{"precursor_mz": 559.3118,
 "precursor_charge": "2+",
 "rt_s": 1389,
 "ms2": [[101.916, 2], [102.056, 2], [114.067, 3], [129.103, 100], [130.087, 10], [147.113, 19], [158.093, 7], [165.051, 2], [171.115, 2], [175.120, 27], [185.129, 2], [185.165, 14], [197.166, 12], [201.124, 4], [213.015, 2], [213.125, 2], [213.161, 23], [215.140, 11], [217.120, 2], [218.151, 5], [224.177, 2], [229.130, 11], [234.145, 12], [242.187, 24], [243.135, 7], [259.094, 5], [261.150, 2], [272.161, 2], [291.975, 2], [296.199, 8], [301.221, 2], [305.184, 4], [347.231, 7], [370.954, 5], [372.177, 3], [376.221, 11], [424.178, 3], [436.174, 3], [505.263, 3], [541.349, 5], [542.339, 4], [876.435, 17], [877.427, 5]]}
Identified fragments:
ion	m/z
y1	147.113
y2	218.151
y3	305.184
y4	376.221
y5	505.263
y8	876.435
b2	242.187
y1-H2O	129.103
y1-NH3	130.087
y2-NH3	201.124
b2-H2O	224.177
internal-IEE	372.177
imm(E)	102.056
Proposed sequence: KIEELEASAK [confident, 99%]
Mods: none | Molecular formula: C48H84N12O18 | Monoisotopic mass: 1116.6027 Da | Precursor mass error: +5.7 ppm | Bond coverage: 6 of 9 | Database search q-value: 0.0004 | Measured neutral mass: 1116.609 Da | Order not fixed by the main ion series: K1-I2, E3-L5

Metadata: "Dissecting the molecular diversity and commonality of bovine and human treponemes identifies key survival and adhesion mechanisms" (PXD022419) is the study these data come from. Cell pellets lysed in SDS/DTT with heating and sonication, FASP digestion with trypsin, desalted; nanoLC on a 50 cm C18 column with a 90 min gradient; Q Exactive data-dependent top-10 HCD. The sample: material: cell pellet. Digest: trypsin. Acquisition instrument: Q Exactive.